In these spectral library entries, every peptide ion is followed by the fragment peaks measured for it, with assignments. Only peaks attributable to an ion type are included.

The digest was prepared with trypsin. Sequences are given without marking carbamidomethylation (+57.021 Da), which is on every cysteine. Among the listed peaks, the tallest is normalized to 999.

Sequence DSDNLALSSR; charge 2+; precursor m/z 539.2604
332.156 <376> y3-NH3
349.184 <341> y3
462.265 <493> y4
533.298 <999> y5
646.389 <265> y6
760.421 <123> y7
ID confidence: 99%